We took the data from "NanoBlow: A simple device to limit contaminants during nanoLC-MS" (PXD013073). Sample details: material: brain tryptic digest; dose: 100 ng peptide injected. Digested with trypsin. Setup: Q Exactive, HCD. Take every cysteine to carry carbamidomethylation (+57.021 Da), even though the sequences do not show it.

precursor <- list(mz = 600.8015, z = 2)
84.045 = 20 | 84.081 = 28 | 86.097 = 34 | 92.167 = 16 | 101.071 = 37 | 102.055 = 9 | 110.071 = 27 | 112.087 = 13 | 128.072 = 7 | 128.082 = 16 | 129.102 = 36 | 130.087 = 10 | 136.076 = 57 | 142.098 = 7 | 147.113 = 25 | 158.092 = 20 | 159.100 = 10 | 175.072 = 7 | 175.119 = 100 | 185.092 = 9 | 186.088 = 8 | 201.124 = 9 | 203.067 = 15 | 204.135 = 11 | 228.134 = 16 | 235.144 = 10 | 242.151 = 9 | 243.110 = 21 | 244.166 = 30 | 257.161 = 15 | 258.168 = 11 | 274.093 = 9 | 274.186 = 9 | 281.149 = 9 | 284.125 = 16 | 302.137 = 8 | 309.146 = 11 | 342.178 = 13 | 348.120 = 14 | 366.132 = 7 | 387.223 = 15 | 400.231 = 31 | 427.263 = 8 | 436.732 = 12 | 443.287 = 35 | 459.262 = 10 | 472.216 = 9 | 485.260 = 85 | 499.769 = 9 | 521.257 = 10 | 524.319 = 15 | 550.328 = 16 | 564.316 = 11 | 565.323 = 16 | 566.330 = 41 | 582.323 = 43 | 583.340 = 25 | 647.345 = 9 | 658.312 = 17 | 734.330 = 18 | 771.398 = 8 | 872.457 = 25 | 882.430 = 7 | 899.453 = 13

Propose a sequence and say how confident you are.
DSVQIHDTTGK
How sure: confident

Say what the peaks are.
101.071: immonium Q, 129.102: y1-H2O, 86.097: immonium L/I, 84.081: immonium K-NH3, 110.071: immonium H, 147.113: y1, 84.045: immonium Q-NH3, 658.312: y6, 284.125: b3-H2O, 203.067: b2, 899.453: y8, 204.135: y2, 521.257: y5, 130.087: y1-NH3, 499.769: y9++, 302.137: b3, 771.398: y7, 882.430: y8-NH3, 175.072: a2